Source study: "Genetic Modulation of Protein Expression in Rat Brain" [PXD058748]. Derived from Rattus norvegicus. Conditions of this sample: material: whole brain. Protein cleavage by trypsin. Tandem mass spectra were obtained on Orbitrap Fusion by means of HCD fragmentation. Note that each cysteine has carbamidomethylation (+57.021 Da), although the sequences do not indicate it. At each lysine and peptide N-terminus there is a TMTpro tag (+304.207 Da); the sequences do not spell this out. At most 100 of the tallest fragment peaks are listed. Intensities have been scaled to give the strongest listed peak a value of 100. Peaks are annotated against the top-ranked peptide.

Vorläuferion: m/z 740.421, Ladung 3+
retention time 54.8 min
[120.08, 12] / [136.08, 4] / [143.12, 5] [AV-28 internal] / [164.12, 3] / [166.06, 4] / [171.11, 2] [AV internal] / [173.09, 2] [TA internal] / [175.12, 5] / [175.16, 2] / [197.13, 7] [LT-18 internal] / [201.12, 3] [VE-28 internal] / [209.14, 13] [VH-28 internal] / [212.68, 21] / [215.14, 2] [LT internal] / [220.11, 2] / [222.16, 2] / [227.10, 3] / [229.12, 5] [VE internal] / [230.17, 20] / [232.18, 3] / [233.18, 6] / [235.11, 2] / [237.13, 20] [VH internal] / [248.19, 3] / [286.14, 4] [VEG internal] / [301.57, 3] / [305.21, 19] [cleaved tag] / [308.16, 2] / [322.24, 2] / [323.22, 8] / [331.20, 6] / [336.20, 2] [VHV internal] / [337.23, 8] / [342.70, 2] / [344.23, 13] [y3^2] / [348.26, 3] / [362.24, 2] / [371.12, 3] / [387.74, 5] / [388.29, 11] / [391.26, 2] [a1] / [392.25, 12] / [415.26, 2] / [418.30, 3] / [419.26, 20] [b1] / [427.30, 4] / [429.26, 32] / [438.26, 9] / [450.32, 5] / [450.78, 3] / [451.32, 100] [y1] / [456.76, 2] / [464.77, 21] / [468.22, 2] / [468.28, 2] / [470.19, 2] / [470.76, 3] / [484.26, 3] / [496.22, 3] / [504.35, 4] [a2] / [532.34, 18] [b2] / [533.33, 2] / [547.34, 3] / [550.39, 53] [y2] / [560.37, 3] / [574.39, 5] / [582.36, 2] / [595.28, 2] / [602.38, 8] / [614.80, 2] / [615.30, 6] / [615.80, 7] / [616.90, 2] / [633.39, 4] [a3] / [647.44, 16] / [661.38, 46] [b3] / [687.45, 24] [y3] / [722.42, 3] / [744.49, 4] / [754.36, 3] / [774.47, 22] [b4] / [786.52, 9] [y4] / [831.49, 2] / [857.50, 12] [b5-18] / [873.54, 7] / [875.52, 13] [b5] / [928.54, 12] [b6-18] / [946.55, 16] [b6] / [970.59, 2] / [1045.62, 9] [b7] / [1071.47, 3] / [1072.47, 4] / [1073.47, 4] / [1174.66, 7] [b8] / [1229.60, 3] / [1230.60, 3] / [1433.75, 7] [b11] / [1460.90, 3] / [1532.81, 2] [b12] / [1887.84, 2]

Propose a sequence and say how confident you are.
NLELTAVEGSDVHVK
Estimated confidence: 0.99

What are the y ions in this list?
y1, y2, y3 and y4.

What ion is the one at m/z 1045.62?
m/z 1045.62 = b7; the first 7 residues (NLELTAV), charge 1+.